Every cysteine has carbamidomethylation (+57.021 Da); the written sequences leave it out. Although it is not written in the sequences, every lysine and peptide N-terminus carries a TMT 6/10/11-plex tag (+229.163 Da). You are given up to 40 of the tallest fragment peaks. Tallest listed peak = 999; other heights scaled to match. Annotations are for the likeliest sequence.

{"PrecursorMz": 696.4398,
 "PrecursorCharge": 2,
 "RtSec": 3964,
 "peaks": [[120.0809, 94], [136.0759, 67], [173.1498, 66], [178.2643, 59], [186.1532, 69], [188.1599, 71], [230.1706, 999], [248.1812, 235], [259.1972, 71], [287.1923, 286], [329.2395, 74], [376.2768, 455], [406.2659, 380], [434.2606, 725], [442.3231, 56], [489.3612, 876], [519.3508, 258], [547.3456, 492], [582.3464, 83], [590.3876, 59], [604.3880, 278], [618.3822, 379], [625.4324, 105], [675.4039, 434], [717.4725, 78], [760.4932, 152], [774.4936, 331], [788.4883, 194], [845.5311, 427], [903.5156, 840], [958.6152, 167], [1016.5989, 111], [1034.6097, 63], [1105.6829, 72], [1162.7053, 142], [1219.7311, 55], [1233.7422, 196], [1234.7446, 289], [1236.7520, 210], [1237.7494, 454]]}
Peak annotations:
ion	m/z
y1	376.28
y2	489.36
y3	604.39
y4	717.47
y5	774.49
y6	845.53
y7	958.62
y8	1105.68
b1	287.19
b2	434.26
b3	547.35
b4	618.38
b5	675.40
b6	788.49
b7	903.52
b8	1016.60
a1	259.20
a2	406.27
a3	519.35
a4	590.39
a6	760.49
immonium F	120.08
cleaved tag	230.17
Proposed sequence: GFIAGIDLK (0.99)
Chemical formula: C60[13C]8H112N12[15N]2O16
Theoretical neutral mass: 1390.8590 Da
Error: +4.4 ppm
Matched intensity: 78%
Backbone bonds with an ion: 8 of 8
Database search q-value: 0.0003
From protein: Probable ATP-dependent RNA helicase DDX23 (Ddx23, G3I6K0)
Protein positions: 301-309
Precursor neutral mass: 1390.865 Da
Order not shown by the fragments: none

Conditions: The sample comes from Cricetulus griseus. The sample: tmt channels: CHO-K1-IgG cells, CHL-YN-IgG cells, lung tissue (triplicates); fraction: 24. Proteolytic enzyme: trypsin. Recorded with HCD fragmentation (instrument: Orbitrap Fusion Lumos).